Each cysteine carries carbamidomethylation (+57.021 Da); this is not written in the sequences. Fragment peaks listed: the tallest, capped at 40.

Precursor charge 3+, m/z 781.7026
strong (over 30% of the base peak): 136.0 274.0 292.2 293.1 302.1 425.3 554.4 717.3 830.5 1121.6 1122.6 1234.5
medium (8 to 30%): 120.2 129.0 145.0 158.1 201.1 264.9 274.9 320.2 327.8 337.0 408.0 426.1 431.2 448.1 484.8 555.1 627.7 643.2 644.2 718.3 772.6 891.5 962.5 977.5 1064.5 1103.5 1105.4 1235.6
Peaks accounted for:
| m/z | ion |
|---|---|
| 425.3 | y3 |
| 554.4 | y4 |
| 717.3 | y5 |
| 830.5 | y6 |
| 977.5 | y7 |
| 1064.5 | y8 |
| 1121.6 | y9 |
| 1234.5 | y10 |
| 320.2 | b2 |
| 891.5 | b7 |
| 962.5 | b8 |
| 158.1 | y1-NH3 |
| 1103.5 | y9-H2O |
| 302.1 | b2-H2O |
| 431.2 | b3-NH3 |
| 129.0 | a1 |
| 292.2 | a2 |
| 120.2 | Imm-F |
| 136.0 | Imm-Y |
| 426.1 | y3 M+1 |
| 718.3 | y5 M+1 |
| 1122.6 | y9 M+1 |
| 1235.6 | y10 M+1 |
Likeliest peptide: [+42.0106]-NYQEAKDAFLGSFLYEYSR (prob. 80%)

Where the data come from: Source species: Danio rerio. The proteins were cleaved with trypsin. MS instrument: LTQ Orbitrap | fragmentation: HCD. Fragment masses are of low resolution, good to about 0.5 m/z.